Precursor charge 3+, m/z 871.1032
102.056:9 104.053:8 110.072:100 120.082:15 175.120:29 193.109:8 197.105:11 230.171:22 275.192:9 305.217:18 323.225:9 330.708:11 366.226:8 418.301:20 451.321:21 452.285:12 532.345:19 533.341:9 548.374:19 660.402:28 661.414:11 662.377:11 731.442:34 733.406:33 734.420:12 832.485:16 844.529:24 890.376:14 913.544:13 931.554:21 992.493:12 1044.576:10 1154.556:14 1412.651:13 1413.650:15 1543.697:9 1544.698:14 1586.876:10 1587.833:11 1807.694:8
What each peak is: immonium E at 102.06; immonium M at 104.05; immonium H at 110.07; y1 at 175.12; intact tag at 305.22; b1 at 418.30; b2 at 532.35; b3 at 660.40; b4 at 731.44; b5 at 844.53; b6-H2O at 913.54; b6 at 931.55; y9 at 1154.56; y11 at 1412.65; y11+i at 1413.65; y12 at 1543.70; y12+i at 1544.70
Match: [+304.2071]-LNQALSHMEEYNEMLETVR (confident, 99%)
Theoretical neutral mass: 2610.2743 Da; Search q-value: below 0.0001; Source protein: Nesprin-1 (Syne1, Q6ZWR6); Position in protein: 5520-5538; Protein's organism: Mus musculus; Observed mass: 2610.288 Da

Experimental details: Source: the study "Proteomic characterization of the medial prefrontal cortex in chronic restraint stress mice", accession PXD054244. Organism: Mus musculus. Sample conditions: material: medial prefrontal cortex. Protein digestion was performed with trypsin. Data acquired on Orbitrap Fusion Lumos.